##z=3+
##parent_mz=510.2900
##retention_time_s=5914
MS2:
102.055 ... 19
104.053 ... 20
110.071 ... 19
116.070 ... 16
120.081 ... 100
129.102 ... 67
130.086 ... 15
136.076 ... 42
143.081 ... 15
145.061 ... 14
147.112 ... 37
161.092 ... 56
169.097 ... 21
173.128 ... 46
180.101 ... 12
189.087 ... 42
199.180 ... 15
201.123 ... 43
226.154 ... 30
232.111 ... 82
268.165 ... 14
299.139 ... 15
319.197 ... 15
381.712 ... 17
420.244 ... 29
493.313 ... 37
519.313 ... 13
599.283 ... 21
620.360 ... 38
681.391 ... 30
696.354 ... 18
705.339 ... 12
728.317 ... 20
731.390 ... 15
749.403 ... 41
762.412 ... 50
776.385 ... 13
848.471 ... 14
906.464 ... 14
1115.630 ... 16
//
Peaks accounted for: {"immonium E": 102.055, "y(1)-18": 129.102, "y(1)-17": 130.086, "y(1)": 147.112, "a(2)": 161.092, "b(2)": 189.087, "y(2)-17": 201.123, "int(PAV)": 268.165, "y(3)": 319.197, "y(4)": 420.244, "int(PKPAV)": 493.313, "y(5)": 519.313, "y(6)": 620.360, "b(7)": 681.391, "y(7)-18": 731.390, "y(7)": 749.403, "y(8)": 848.471, "y(11)": 1115.630}
Sequence: TSPKPAVVETVTTAK [0.99]
Elemental formula: C67H117N17O23
Error: -1.7 ppm
Bonds covered: 9 of 14
Stretches of unproven order: T1-S2, P3-K4, P5-V7, T13-A14

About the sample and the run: Sample species: Homo sapiens. Sample details: material: cell line; strain: TYKNUCP. The digesting enzyme was trypsin. Method used for fragmentation: HCD.